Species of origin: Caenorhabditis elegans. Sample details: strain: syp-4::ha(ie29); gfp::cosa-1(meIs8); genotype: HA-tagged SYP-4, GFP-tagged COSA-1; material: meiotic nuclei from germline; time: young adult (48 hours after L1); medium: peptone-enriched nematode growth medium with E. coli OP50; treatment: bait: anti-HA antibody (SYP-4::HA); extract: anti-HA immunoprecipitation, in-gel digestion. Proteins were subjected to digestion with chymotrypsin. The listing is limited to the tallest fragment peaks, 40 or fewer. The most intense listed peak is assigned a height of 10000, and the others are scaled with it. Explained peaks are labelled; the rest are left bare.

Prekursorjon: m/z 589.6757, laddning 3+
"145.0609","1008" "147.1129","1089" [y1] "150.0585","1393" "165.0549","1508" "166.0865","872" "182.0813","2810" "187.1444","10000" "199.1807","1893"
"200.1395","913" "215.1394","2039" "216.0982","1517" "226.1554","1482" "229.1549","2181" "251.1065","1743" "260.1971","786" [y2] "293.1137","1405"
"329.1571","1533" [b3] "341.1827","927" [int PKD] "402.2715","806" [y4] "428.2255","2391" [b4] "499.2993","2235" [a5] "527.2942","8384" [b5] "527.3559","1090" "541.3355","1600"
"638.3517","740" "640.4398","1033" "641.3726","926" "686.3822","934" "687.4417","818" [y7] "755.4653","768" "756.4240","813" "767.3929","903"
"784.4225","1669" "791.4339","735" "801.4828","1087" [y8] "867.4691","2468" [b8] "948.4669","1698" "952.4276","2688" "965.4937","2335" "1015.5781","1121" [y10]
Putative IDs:
1) RGDVVPKDVNTAIAAIK (favoured)
Precursor neutral mass: 1766.005 Da